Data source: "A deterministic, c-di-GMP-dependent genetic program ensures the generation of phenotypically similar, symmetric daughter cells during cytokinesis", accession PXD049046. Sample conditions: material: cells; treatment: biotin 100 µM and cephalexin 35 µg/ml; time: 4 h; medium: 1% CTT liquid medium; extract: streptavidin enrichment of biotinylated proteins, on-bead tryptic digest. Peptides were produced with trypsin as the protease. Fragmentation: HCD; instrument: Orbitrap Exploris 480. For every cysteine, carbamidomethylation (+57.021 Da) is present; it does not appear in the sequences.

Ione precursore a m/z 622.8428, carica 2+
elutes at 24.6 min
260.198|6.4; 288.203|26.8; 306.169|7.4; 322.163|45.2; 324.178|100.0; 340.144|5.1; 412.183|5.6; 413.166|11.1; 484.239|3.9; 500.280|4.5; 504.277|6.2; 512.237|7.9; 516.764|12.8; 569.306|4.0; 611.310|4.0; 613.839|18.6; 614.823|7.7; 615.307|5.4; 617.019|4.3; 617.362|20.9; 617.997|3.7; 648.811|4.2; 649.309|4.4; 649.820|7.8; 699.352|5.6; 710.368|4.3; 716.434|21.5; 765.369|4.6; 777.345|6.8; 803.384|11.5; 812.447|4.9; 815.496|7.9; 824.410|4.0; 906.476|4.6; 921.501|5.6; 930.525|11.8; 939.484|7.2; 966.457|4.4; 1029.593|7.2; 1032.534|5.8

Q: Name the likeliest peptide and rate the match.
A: QSVDVVLTDIR
How sure: high, 99%
Next best: none

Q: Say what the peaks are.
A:
ion	m/z
y2	288.203
b4-H2O	412.183
b4-NH3	413.166
y4	504.277
b5-NH3	512.237
b6-NH3	611.310
parent-H2O++	613.839
y5	617.362
y6	716.434
y7	815.496
y8	930.525
b9-H2O	939.484
y9	1029.593

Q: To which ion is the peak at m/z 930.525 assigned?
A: m/z 930.525 is identified as y8, representing the last 8 residues (DVVLTDIR), charge 1+.

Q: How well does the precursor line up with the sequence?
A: The calculated value is m/z 622.8459, and the resulting error is -5.0 ppm.

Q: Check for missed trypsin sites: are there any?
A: No, none.